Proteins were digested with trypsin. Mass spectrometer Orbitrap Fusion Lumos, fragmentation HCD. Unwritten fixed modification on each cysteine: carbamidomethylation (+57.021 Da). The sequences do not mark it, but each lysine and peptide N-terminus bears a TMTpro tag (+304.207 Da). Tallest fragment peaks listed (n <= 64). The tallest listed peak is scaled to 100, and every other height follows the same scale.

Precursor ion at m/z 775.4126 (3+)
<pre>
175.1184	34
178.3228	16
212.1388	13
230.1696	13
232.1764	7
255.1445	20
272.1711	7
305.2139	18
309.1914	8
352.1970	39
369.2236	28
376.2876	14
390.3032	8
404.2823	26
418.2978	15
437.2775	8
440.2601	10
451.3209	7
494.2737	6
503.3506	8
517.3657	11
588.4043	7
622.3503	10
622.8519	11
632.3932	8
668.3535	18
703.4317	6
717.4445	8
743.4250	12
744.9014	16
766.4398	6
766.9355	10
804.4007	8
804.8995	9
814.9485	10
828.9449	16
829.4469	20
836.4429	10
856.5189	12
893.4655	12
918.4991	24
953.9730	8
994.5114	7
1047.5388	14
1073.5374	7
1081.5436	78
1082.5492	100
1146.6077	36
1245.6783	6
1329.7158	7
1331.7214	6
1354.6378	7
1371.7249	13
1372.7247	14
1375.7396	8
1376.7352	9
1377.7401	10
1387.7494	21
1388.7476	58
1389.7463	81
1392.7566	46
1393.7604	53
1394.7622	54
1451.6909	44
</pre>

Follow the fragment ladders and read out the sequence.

Taking the precursor at m/z 775.4126 with its charge of 3+, we get a neutral mass of 2323.216 Da.

y-ion series, C-terminus onward, starting at 19.018 (water plus a proton):
y1 175.1184: +156.1006 = R
y2 272.1711: +97.0527 = P
y3 369.2236: +97.0525 = P
y4 440.2601: +71.0365 = A
y6 668.3535: +228.0934 = a gap consistent with D + L/I, or E + V, or M + P, or N + N
y8 836.4429: +168.0894 = a gap consistent with A + P
y9 893.4655: +57.0226 = G
y10 994.5114: +101.0459 = T
y11 1081.5436: +87.0322 = S
y? 1354.6378: +273.0942 = a gap consistent with S + W
y? 1451.6909: +97.0531 = P
Taking the last y ion from MH+ leaves 872.53 = unidentified residues

b ions read from the N-terminal end; the starting point is a proton (1.007):
b1 418.2978: +417.2905 = L/I with the terminal +304.21
b2 517.3657: +99.0679 = V
b3 588.4043: +71.0386 = A
b4 717.4445: +129.0402 = E

Across the two ladders, b 717.4445 to the complement of y 1451.6909: 156.10 = R

These steps get as far as LVAERP[273.0942 Da]STG[168.0894 Da][228.0934 Da]APPR, leaving the gaps open. L stands for leucine or isoleucine, which have the same mass.

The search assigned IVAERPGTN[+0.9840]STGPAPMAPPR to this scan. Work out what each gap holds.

GTN[+0.9840] weighs 273.096, for the gap of 273.0942.
PA weighs 168.090, for the gap of 168.0894.
PM weighs 228.093, for the gap of 228.0934.
Peptide mass: 2323.228 Da (calculated).

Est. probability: 0.98
Fragment assignments: 175.12 -> y1+, 272.17 -> y2+, 369.22 -> y3+, 440.26 -> y4+, 668.35 -> y6+, 836.44 -> y8+, 893.47 -> y9+, 994.51 -> y10+, 1081.54 -> y11+, 1354.64 -> y14+, 1451.69 -> y15+, 804.40 -> y16++, 953.97 -> y19++, 418.30 -> b1+, 517.37 -> b2+, 588.40 -> b3+, 717.44 -> b4+, 437.28 -> b5++, 622.35 -> b9++, 744.90 -> b12++, 828.94 -> b14++, 255.14 -> y2-NH3+, 352.20 -> y3-NH3+, 856.52 -> b5-NH3+, 390.30 -> a1+, 305.21 -> intact tag, 622.85 -> b9++ isotope, 804.90 -> y16++ isotope, 829.45 -> b14++ isotope, 1082.55 -> y11+ isotope